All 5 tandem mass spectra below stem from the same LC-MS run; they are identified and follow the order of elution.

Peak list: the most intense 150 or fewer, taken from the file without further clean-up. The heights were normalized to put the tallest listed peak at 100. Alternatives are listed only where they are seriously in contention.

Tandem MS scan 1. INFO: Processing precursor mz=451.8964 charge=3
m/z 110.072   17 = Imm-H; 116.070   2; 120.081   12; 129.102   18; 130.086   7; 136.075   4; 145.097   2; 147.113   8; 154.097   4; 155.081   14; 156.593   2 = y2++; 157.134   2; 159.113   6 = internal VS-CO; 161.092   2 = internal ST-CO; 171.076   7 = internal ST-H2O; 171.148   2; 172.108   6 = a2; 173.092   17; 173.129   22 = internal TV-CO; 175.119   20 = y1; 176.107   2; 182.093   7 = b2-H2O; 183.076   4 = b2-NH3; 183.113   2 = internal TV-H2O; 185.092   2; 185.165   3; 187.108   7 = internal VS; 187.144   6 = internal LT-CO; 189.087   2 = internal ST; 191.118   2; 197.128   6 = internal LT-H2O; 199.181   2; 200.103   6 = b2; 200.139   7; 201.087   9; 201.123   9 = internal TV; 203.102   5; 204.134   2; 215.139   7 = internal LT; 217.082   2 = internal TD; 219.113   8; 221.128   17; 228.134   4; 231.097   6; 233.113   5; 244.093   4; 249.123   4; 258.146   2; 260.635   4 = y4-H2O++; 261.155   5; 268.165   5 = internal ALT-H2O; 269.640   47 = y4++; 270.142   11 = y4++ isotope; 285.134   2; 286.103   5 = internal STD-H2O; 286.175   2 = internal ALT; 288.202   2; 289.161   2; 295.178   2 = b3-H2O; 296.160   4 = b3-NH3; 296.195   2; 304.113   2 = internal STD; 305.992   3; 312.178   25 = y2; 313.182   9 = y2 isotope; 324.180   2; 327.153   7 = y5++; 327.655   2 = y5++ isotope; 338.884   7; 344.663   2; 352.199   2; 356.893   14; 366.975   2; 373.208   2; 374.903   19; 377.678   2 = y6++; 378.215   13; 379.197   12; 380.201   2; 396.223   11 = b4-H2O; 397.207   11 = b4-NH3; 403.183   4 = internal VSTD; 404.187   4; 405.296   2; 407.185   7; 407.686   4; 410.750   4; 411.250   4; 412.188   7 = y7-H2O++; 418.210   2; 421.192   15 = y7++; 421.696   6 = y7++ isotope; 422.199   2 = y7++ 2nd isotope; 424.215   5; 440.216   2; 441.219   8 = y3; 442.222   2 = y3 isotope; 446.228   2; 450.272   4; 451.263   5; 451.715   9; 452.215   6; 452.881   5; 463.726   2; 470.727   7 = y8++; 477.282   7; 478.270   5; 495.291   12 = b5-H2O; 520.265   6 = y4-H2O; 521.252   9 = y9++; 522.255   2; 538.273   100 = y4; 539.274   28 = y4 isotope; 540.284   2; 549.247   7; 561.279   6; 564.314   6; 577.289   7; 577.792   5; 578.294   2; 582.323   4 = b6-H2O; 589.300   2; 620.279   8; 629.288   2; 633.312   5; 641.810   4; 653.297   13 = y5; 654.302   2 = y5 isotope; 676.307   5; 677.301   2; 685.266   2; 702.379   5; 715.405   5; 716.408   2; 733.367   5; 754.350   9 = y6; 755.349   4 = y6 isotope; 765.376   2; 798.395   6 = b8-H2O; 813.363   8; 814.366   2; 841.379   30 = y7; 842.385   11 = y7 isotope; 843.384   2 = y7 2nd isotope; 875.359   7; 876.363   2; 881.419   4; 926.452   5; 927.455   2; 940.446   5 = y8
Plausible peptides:
* QALTVSTDPEHR (0.99)

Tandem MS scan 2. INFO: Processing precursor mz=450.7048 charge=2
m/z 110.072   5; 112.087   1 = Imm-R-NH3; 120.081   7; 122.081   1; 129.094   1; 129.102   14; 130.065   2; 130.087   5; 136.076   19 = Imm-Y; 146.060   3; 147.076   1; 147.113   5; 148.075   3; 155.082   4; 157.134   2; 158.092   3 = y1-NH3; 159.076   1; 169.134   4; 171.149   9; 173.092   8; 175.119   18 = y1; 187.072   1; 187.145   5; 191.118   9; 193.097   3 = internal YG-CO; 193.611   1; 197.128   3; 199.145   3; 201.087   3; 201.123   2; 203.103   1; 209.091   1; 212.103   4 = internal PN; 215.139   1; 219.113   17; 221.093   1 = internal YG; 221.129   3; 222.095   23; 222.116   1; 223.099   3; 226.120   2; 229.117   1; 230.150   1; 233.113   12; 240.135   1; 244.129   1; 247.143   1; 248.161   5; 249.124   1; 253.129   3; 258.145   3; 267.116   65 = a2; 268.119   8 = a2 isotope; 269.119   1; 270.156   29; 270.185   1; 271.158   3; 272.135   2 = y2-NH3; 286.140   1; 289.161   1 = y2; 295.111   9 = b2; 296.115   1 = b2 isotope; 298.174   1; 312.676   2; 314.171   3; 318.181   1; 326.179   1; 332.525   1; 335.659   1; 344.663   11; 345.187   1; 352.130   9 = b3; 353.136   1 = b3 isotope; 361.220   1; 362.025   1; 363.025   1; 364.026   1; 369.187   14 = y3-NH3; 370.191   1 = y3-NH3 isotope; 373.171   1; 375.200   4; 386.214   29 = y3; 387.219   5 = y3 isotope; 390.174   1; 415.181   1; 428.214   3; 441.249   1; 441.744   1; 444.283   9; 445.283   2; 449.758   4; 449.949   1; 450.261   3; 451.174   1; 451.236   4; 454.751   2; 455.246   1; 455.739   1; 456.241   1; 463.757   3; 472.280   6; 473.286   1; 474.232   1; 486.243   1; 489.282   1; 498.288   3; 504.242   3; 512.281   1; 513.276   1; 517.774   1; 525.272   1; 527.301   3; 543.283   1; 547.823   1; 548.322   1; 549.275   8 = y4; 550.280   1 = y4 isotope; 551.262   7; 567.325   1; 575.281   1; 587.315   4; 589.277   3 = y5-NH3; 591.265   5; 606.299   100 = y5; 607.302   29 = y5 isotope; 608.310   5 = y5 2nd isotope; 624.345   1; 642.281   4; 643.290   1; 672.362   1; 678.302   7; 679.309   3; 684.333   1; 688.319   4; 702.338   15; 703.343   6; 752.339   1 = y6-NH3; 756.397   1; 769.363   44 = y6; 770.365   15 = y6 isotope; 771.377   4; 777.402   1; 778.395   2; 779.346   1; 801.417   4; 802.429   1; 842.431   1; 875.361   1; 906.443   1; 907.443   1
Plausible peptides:
* MYGYPNR (0.99)

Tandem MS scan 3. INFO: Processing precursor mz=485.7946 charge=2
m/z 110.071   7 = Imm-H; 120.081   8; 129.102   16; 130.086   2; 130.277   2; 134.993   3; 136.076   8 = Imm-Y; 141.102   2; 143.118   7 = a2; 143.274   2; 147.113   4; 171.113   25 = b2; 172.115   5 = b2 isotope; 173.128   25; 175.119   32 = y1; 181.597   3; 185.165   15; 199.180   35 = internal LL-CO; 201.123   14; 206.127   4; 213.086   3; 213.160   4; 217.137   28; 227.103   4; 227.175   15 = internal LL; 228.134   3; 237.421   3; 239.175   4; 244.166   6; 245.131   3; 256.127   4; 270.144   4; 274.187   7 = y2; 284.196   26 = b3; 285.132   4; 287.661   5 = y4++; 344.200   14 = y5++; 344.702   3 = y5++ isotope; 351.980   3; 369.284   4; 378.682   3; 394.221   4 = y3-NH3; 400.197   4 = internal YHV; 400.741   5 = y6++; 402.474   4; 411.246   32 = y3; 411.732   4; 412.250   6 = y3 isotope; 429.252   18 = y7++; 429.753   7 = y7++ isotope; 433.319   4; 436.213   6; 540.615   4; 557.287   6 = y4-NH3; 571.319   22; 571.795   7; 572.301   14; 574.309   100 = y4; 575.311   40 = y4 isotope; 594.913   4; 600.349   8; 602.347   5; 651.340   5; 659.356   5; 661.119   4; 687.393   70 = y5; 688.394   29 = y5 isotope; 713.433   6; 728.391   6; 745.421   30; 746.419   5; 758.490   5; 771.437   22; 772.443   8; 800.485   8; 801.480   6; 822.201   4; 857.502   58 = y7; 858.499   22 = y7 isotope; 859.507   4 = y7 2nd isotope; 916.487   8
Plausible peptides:
* LGLLYHVR (0.99)

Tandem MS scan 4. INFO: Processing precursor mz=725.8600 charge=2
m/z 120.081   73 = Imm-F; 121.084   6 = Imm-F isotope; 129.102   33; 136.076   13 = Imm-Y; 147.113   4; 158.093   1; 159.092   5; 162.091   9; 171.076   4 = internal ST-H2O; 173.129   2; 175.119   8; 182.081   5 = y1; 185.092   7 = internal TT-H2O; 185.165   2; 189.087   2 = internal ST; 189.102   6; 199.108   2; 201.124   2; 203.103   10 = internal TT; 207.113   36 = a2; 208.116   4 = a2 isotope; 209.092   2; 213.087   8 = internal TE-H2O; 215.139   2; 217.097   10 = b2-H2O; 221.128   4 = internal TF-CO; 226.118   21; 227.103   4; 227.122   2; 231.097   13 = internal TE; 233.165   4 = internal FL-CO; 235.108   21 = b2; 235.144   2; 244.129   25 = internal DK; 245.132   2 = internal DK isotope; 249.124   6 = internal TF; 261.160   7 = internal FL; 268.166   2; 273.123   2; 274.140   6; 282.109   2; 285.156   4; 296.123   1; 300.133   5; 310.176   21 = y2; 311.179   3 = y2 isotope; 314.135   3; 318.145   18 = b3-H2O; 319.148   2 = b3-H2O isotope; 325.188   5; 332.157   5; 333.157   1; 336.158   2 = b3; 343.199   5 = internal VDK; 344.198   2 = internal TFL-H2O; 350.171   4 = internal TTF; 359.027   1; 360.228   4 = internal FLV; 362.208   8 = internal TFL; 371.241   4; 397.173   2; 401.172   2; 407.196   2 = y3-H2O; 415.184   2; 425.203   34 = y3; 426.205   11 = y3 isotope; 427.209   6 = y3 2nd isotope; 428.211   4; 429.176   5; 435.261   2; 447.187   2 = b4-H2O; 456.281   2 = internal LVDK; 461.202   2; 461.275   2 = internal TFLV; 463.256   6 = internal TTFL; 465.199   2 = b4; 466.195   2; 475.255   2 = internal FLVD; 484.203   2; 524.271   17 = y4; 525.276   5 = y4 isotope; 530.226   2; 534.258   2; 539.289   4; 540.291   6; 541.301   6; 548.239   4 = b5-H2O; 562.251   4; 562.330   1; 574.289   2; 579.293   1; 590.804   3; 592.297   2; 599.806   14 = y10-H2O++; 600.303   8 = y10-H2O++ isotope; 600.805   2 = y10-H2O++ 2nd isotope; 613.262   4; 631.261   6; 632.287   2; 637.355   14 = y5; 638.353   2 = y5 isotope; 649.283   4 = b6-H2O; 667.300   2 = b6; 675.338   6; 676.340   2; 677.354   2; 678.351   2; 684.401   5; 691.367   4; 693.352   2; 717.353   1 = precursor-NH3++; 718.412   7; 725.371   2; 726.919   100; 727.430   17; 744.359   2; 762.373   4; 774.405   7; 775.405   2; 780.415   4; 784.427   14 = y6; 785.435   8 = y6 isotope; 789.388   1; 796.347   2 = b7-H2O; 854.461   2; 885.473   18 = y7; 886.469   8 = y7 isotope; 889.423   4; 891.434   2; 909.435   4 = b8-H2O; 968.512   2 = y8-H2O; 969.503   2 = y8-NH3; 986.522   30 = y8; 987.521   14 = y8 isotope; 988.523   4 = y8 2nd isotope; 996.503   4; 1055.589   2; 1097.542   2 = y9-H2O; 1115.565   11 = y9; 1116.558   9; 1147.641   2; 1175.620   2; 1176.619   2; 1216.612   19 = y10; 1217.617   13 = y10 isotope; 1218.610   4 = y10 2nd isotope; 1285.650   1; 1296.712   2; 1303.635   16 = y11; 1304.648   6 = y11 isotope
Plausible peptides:
* FSTETTFLVDKY (0.99)

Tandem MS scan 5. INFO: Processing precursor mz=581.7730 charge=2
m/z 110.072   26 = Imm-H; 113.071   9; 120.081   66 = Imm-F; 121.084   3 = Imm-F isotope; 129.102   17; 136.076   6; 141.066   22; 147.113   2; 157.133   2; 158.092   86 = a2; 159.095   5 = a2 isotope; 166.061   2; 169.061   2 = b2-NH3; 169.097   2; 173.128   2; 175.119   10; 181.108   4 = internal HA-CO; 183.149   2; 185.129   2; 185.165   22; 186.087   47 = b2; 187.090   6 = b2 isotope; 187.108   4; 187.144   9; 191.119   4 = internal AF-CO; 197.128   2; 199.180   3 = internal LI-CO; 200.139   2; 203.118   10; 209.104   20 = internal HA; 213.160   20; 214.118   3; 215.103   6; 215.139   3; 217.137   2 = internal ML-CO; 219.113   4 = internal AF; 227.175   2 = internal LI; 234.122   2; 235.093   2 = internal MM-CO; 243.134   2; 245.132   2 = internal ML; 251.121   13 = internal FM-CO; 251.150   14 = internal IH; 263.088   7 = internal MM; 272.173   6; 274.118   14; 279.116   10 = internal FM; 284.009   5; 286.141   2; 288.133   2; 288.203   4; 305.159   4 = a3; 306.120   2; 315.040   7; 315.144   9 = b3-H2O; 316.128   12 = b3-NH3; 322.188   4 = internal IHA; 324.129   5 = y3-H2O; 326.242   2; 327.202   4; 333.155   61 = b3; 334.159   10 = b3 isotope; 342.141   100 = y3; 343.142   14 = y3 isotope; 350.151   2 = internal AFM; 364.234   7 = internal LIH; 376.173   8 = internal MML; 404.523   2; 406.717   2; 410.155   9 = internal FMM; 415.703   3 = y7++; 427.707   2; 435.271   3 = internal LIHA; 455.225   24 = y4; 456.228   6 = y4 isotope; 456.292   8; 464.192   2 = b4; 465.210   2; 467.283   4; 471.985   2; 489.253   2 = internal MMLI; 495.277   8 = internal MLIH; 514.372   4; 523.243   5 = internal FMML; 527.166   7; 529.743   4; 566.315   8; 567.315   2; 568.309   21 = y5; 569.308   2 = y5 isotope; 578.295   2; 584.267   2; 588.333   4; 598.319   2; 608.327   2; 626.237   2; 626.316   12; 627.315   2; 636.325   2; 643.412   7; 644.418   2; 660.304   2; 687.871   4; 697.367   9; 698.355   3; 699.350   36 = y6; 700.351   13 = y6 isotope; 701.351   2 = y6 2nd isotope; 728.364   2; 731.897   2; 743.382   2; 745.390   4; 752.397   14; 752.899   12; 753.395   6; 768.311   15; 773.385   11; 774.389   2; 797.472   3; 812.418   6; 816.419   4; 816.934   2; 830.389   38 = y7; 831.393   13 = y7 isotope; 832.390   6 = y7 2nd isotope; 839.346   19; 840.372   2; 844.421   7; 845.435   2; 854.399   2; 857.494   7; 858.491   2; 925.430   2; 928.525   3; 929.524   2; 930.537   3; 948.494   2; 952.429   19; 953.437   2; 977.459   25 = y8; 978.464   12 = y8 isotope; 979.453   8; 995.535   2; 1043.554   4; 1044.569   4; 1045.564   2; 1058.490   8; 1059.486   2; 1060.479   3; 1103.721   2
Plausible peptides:
* NAFMMLIHAD (0.99)

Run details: The analysed material came from Homo sapiens. Fragmentation: HCD.